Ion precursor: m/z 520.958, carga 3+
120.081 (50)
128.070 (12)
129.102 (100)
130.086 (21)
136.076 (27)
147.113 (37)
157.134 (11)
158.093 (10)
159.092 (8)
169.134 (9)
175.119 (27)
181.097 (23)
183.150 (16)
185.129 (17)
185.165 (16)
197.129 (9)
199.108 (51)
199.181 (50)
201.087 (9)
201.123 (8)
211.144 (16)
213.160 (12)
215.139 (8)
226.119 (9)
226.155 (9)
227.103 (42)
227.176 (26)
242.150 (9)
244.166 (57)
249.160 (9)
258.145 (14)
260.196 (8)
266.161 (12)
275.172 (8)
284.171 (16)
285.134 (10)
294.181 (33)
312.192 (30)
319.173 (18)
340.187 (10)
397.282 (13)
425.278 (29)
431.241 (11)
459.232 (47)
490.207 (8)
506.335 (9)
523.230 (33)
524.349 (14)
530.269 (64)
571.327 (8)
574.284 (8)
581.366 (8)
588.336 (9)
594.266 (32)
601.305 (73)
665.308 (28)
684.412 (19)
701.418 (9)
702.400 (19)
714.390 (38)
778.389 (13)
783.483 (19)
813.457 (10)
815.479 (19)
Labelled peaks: y1+ = 175.119, y3+ = 319.173, y5+ = 523.230, y6+ = 594.266, y7+ = 665.308, y8+ = 778.389, b5+ = 571.327, b6+ = 684.412, b7+ = 783.483, y1-NH3+ = 158.093, y5-CH4SO+ = 459.232, y6-CH4SO+ = 530.269, y7-CH4SO+ = 601.305, y8-CH4SO+ = 714.390, y9-CH4SO+ = 813.457
Best candidate: MKPTLLVLAAGM(ox)GSR
Assignment confidence: 90%
Other contenders: none close
Mods: oxidation on M12 | Theoretical neutral mass: 1559.8528 Da | Matched intensity: 31% | Bond coverage: 8 of 14 | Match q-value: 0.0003 | From protein: Nucleotidyl transferase domain-containing protein (TDE_0603, Q73Q41) | Position in protein: 1-15 | Protein's organism: Treponema denticola

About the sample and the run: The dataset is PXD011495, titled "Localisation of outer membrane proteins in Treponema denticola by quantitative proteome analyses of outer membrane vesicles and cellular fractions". The sample is from Treponema denticola ATCC 35405. Recorded for this sample: strain: ATCC 35405. Digestion: trypsin. MS/MS on Q Exactive, fragmentation by HCD.